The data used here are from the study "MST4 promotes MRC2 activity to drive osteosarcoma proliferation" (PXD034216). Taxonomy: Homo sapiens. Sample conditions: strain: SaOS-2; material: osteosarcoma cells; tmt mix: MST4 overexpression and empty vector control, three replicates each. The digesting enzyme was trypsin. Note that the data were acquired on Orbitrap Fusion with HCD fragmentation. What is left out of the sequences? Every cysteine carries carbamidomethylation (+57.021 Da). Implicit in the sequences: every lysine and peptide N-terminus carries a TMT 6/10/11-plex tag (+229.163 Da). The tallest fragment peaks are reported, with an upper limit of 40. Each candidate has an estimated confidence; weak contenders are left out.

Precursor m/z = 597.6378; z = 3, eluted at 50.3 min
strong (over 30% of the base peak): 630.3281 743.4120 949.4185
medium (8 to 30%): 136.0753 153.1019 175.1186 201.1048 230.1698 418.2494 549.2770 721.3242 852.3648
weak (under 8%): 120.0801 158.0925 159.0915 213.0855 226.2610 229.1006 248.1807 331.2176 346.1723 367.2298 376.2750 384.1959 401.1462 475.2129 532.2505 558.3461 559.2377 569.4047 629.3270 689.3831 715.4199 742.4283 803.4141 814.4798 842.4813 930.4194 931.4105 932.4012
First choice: TSPDLVPMGDWTSR, confident, 99%
Precursor mass error: +2.5 ppm
Source protein: AP-2 complex subunit alpha-2 (AP2A2, O94973)
Protein's organism: Homo sapiens
What each peak is:
- y1 +R, 175.1186
- y4 +WTS, 549.2770
- y6 +GD, 721.3242
- y7 +M, 852.3648
- y8 +P, 949.4185
- y8++, 475.2129
- b1 +T, 331.2176
- b2 +S, 418.2494
- b4 +PD, 630.3281
- b5 +L, 743.4120
- b6 +V, 842.4813
- y1-NH3, 158.0925
- y3-NH3, 346.1723
- y4-NH3, 532.2505
- y8-H2O, 931.4105
- a5, 715.4199
- int PM-CO, 201.1048
- int PD, 213.0855
- int PM, 229.1006
- int PMGD, 401.1462
- immonium W, 159.0915
- whole tag, 230.1698